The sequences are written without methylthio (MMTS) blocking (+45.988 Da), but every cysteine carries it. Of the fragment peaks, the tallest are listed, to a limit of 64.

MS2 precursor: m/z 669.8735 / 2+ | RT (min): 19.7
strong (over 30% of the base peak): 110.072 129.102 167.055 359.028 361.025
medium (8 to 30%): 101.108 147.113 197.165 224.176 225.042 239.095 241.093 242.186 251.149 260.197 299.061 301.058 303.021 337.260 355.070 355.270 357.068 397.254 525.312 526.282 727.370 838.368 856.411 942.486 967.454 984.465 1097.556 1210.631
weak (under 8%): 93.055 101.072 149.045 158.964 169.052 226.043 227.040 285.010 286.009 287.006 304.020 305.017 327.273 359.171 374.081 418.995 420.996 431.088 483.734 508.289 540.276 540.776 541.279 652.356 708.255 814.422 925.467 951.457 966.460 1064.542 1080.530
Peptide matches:
- KLIQESDQHLK [0.99]
Mods: none; Molecular formula: C58H99N17O19; Calculated mass: 1337.7303 Da; Share of listed intensity explained: 46%; Bonds covered: 9 of 10; Organism: Homo sapiens; Observed mass: 1337.732 Da
Peak assignments: y1-18 = 129.10 | Imm-H = 110.07 | b8 = 942.49 | y1 = 147.11 | y9 = 1097.56 | a1 = 101.11 | y8-17 = 967.45 | y3 = 397.25 | y4 = 525.31 | b2 = 242.19 | y7 = 856.41 | b3-18 = 337.26 | y8 = 984.47 | b2-18 = 224.18 | y10 = 1210.63 | y6 = 727.37 | y2 = 260.20 | b3 = 355.27 | y9-17^2+ isotope = 541.28 | y4-17 = 508.29 | y9-17^2+ = 540.78 | b7 = 814.42 | Imm-Q = 101.07 | y8-18 = 966.46 | a3 = 327.27 | y9-17 = 1080.53 | b8-17 = 925.47 | b9^2+ = 540.28 | y8-18^2+ = 483.73

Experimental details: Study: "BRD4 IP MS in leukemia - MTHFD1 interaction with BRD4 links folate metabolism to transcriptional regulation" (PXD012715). The sample material stems from Homo sapiens. Experimental condition: material: nuclear extract of leukemia cells; extract: BRD4 immunopurification, on-bead digest. The enzyme used for digestion was trypsin. These are HCD spectra acquired on Q Exactive.